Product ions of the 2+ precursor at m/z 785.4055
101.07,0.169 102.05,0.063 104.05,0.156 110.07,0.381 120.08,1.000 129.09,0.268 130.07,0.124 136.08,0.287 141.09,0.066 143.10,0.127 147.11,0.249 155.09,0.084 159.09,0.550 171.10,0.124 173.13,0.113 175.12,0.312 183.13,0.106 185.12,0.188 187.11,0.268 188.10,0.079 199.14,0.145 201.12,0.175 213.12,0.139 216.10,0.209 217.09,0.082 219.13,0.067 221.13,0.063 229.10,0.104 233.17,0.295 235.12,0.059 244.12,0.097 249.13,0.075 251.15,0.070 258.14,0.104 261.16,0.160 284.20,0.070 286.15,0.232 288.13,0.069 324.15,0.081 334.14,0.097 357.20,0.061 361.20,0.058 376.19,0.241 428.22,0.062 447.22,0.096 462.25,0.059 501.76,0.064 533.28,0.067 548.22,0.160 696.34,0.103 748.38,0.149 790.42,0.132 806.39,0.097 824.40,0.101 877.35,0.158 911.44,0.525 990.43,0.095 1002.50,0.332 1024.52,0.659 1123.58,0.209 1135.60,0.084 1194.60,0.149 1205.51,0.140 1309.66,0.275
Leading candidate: LFDAVLSQYATWR (prob. 0.99)
Elemental formula: C74H108N18O20; Precursor error: -1.5 ppm; Measured neutral mass: 1568.796 Da; Stretches of unproven order: L1-F2
What each peak is: 101.07 = imm Q, 120.08 = imm F, 136.08 = imm Y, 159.09 = imm W, 175.12 = y1, 216.10 = int(SQ), 233.17 = a2, 261.16 = b2, 284.20 = int(AVL), 288.13 = int(TW), 334.14 = int(FDA), 361.20 = y2, 376.19 = b3, 447.22 = b4, 462.25 = y3, 533.28 = y4, 696.34 = y5, 806.39 = y6-H2O, 824.40 = y6, 911.44 = y7, 1024.52 = y8, 1123.58 = y9, 1194.60 = y10, 1309.66 = y11

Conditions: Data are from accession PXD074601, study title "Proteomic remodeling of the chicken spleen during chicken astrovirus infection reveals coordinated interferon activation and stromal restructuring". Biological source: Gallus gallus. Sample details: strain: specific-pathogen-free White Leghorn; material: spleen; time: 4 days post-infection. The protein sample was treated with trypsin for digestion. The measurements were made on Q Exactive.